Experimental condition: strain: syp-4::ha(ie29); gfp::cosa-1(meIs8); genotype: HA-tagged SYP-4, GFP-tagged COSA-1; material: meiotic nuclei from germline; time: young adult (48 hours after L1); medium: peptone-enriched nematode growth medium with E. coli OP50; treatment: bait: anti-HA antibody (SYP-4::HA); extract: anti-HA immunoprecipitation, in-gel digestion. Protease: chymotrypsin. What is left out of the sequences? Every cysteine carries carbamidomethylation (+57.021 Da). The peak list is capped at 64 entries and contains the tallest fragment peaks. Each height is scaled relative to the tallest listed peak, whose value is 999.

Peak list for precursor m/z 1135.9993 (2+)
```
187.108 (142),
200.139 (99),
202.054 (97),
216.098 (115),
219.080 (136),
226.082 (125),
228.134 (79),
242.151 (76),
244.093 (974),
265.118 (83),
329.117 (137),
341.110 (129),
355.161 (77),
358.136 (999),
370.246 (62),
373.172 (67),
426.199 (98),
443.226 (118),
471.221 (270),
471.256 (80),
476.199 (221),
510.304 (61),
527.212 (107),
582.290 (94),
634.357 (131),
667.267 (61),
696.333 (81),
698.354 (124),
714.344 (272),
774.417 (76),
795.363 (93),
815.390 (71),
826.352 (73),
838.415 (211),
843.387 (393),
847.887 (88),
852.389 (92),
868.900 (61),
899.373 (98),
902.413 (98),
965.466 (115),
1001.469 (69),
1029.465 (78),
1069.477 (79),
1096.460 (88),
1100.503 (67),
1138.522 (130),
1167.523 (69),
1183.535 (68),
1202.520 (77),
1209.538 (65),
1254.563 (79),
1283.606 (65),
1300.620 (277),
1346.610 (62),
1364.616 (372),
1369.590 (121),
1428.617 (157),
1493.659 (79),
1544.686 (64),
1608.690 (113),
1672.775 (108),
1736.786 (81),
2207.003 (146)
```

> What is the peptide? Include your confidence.
* NENIKDEPEGQDGM[Oxidation]KGIAM[Oxidation]Y - very strong, 99%

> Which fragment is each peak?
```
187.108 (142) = unknown,
200.139 (99) = int NI-CO,
202.054 (97) = unknown,
216.098 (115) = a2+,
219.080 (136) = int AM[Oxidation],
226.082 (125) = b2-H2O+,
228.134 (79) = int NI,
242.151 (76) = int GIA,
244.093 (974) = b2+,
265.118 (83) = y2-CH4SO+,
329.117 (137) = y2+,
341.110 (129) = b3-NH3+,
355.161 (77) = int KDE-H2O,
358.136 (999) = b3+,
370.246 (62) = int KGIA,
373.172 (67) = int KDE,
426.199 (98) = unknown,
443.226 (118) = a4+,
471.221 (270) = b4+,
471.256 (80) = int NIKD,
476.199 (221) = unknown,
510.304 (61) = unknown,
527.212 (107) = int PEGQD,
582.290 (94) = b5-NH3+,
634.357 (131) = y6-CH4SO+,
667.267 (61) = unknown,
696.333 (81) = b6-H2O+,
698.354 (124) = y6+,
714.344 (272) = b6+,
774.417 (76) = unknown,
795.363 (93) = unknown,
815.390 (71) = a7+,
826.352 (73) = b7-NH3+,
838.415 (211) = y8-CH4SO+,
843.387 (393) = b7+,
847.887 (88) = unknown,
852.389 (92) = unknown,
868.900 (61) = unknown,
899.373 (98) = unknown,
902.413 (98) = y8+,
965.466 (115) = unknown,
1001.469 (69) = unknown,
1029.465 (78) = unknown,
1069.477 (79) = b9+,
1096.460 (88) = unknown,
1100.503 (67) = unknown,
1138.522 (130) = y11-CH4SO+,
1167.523 (69) = unknown,
1183.535 (68) = unknown,
1202.520 (77) = y11+,
1209.538 (65) = unknown,
1254.563 (79) = b11+,
1283.606 (65) = unknown,
1300.620 (277) = unknown,
1346.610 (62) = unknown,
1364.616 (372) = y13-CH4SO+,
1369.590 (121) = b12+,
1428.617 (157) = y13+,
1493.659 (79) = y14-CH4SO+,
1544.686 (64) = unknown,
1608.690 (113) = y15-CH4SO+,
1672.775 (108) = unknown,
1736.786 (81) = y16-CH4SO+,
2207.003 (146) = unknown
```

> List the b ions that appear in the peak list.
b2, b3, b4, b6, b7, b9, b11 and b12.

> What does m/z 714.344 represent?
The ion b6+ accounts for m/z 714.344: the first 6 residues (NENIKD), charge 1+.